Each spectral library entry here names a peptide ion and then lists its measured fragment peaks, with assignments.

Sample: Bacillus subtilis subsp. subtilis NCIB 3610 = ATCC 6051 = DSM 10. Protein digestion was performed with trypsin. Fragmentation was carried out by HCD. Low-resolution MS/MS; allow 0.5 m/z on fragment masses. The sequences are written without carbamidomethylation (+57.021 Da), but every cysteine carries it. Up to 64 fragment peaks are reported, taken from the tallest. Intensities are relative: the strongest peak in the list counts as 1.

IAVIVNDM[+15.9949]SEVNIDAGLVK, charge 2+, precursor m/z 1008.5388
213.17 ... 0.23 | 239.20 ... 0.21 | 244.15 ... 0.15 | 246.28 ... 0.19 [y2] | 257.18 ... 0.21 |
259.18 ... 0.21 | 268.12 ... 0.36 | 284.15 ... 1.00 [b3] | 285.11 ... 0.23 | 286.29 ... 0.15 |
290.23 ... 0.16 | 297.03 ... 0.17 | 298.27 ... 0.17 | 312.20 ... 0.16 | 314.00 ... 0.20 |
327.09 ... 0.16 | 328.07 ... 0.16 | 339.08 ... 0.18 | 343.32 ... 0.18 | 362.17 ... 0.16 |
367.18 ... 0.17 | 369.26 ... 0.22 [a4] | 383.21 ... 0.31 | 396.15 ... 0.15 | 397.18 ... 0.42 [b4] |
416.23 ... 0.16 [y4] | 419.17 ... 0.20 | 439.07 ... 0.17 | 442.20 ... 0.15 | 455.26 ... 0.15 |
458.45 ... 0.16 | 468.08 ... 0.19 | 487.35 ... 0.50 [y5] | 490.46 ... 0.16 | 496.25 ... 0.31 [b5] |
509.58 ... 0.18 | 511.18 ... 0.17 | 515.06 ... 0.19 | 528.24 ... 0.19 | 529.18 ... 0.17 |
543.30 ... 0.22 | 547.29 ... 0.93 | 572.14 ... 0.23 | 574.69 ... 0.18 | 602.13 ... 0.20 [y6] |
608.96 ... 0.16 | 618.20 ... 0.64 | 670.93 ... 0.18 | 693.08 ... 0.19 | 695.22 ... 0.15 |
719.76 ... 0.18 | 729.22 ... 0.29 | 730.14 ... 0.26 | 731.28 ... 0.61 | 732.23 ... 0.16 |
747.41 ... 0.16 | 829.48 ... 0.20 [y8] | 836.54 ... 0.17 | 875.34 ... 0.16 | 928.50 ... 0.15 [y9] |
1073.34 ... 0.18 | 1111.25 ... 0.15 | 1118.56 ... 0.21 | 1189.51 ... 0.31
ID confidence: very strong, 99%